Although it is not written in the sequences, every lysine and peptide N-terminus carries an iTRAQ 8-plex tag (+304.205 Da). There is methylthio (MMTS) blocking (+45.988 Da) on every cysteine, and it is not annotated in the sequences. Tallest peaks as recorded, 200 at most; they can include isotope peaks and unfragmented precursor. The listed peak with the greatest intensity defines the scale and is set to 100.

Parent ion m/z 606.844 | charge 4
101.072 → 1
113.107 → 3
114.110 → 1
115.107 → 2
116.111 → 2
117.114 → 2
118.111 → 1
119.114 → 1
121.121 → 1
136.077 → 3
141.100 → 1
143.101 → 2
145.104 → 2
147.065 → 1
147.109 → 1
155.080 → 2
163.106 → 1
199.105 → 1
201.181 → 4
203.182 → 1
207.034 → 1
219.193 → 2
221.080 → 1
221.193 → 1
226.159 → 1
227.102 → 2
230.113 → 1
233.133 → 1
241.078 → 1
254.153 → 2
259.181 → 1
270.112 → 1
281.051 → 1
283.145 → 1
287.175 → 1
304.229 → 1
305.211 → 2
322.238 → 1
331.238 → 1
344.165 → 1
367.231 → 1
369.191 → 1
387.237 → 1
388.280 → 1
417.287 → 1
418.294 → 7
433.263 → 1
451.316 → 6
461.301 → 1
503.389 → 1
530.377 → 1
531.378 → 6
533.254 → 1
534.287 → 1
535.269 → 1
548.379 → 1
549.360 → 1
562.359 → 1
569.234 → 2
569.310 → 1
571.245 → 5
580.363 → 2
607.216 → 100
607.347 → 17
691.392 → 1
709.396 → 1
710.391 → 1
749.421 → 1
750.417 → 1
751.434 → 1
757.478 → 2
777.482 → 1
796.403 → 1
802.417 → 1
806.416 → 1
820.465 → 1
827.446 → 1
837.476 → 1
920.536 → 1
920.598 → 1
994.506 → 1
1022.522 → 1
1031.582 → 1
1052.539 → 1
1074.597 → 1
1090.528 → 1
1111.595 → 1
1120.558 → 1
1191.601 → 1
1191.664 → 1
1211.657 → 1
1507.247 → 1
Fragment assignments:
- 418.294: b1
- 451.316: y1
- 531.378: b2
- 136.077: imm(Y)
- 113.107: reporter
- 580.363: y2
- 305.211: cleaved tag
- 757.478: b4
- 116.111: reporter
- 117.114: reporter
- 115.107: reporter
- 691.392: y3-H2O
- 920.536: b5
- 121.121: reporter
- 562.359: y2-H2O
- 118.111: reporter
- 114.110: reporter
- 119.114: reporter
- 503.389: a2
- 367.231: int. PGVL
- 226.159: y1^2
- 709.396: y3
- 837.476: y4
- 1074.597: b7
- 1120.558: y7-H2O
Rank 1: LLPEYPGVLSDVQEEK, 0.99
PTMs: only the fixed ones
Formula: C96[13C]14H178N24[15N]2O34
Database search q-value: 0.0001
Protein: Dihydrofolate reductase (DHFR, P00374)
Measured neutral mass: 2423.347 Da
Residues whose order the peaks leave open: P3-E4, P6-G7, V8-V12

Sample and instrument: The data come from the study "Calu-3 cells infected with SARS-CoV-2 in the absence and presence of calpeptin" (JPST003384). Taxon: Homo sapiens. Experimental condition: strain: Calu-3; material: cells. Digested with trypsin. Measured on TripleTOF 5600.